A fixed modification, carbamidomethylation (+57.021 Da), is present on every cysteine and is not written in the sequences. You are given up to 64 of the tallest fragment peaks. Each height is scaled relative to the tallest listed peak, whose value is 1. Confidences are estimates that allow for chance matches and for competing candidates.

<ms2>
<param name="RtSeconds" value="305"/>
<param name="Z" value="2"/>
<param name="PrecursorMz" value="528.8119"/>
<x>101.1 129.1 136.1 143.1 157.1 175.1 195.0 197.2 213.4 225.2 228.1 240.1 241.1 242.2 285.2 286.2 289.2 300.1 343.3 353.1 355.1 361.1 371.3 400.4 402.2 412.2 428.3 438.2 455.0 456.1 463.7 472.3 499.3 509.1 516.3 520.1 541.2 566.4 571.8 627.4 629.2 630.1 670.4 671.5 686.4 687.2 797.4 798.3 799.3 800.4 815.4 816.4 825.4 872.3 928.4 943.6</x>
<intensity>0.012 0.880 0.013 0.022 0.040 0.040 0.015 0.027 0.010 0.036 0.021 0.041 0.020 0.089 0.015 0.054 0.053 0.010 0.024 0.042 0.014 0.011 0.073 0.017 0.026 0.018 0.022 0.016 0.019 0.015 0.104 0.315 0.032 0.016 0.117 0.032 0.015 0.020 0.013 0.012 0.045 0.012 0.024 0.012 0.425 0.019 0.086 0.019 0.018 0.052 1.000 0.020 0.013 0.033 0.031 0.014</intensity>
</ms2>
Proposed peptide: LKEGININR
Confidence: 99%
Close rivals: -
Mods: none
Formula: C45H81N15O14
Matched intensity: 63%
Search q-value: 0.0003
Fragment matches:
157.1: y1-H2O+
175.1: y1+
225.2: b2-NH3+
242.2: b2+
289.2: y2+
343.3: a3+
353.1: b3-H2O+
371.3: b3+
402.2: y3+
428.3: b4+
463.7: y8-H2O++ or y8-NH3++
472.3: y8++
499.3: y4-NH3+
516.3: y4+
629.2: y5+
630.1: y5+ M+1
686.4: y6+
687.2: y6+ M+1
797.4: y7-H2O+
798.3: y7-H2O+ M+1
815.4: y7+
816.4: y7+ M+1

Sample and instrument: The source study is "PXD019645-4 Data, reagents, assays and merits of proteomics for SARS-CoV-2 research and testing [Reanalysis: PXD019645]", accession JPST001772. Spectral libraries for DIA and PRM assays of viral proteins were also generated. Proteins were digested with trypsin. Which instrument? Orbitrap Fusion Lumos. Expect fragment mass errors of up to 0.5 m/z.